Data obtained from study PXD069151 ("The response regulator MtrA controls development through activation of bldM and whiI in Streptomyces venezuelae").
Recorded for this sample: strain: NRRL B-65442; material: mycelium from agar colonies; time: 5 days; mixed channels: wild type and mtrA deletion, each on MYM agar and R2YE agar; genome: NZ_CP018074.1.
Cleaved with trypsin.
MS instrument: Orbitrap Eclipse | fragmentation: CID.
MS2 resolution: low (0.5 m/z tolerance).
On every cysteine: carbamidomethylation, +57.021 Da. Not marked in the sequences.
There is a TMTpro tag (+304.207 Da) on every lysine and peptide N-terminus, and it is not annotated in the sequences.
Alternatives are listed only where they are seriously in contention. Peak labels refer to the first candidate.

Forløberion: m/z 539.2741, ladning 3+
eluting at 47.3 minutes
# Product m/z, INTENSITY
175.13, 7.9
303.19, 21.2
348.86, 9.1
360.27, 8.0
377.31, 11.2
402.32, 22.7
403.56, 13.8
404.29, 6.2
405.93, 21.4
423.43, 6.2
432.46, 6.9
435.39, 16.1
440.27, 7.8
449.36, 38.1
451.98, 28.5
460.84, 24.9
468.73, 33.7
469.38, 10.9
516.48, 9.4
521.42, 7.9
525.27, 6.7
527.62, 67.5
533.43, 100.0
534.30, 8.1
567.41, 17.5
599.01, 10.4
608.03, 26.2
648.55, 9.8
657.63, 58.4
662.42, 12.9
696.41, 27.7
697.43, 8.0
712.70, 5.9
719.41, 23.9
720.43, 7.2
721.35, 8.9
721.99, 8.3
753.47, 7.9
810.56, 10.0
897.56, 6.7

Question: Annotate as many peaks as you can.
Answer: 175.13 [y1], 303.19 [y2], 348.86 [b3 2+], 360.27 [y6 2+], 377.31 [b4 2+], 402.32 [y3], 423.43 [y8-H2O 2+], 432.46 [y8 2+], 449.36 [b6 2+], 451.98 [y9-H2O 2+], 460.84 [y9 2+], 468.73 [b7-H2O 2+], 516.48 [y10-H2O 2+], 525.27 [y10 2+], 567.41 [b2], 599.01 [b9-H2O 2+], 608.03 [b9 2+], 648.55 [b10-H2O 2+], 657.63 [b10 2+], 662.42 [y5], 696.41 [b3], 697.43 [b3 M+1], 719.41 [y6], 720.43 [y6 M+1], 721.35 [b11 2+], 753.47 [b4], 810.56 [b5], 897.56 [b6]

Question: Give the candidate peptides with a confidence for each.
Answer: YVEGGSGEMVQR, 99%

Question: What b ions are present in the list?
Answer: b2, b3, b4, b5, b6, b9, b10 and b11.

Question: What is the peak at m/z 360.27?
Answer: m/z 360.27 represents y6 2+, namely the last 6 residues (GEMVQR), charge 2+.

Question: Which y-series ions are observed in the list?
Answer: y1, y2, y3, y5, y6, y8, y9 and y10.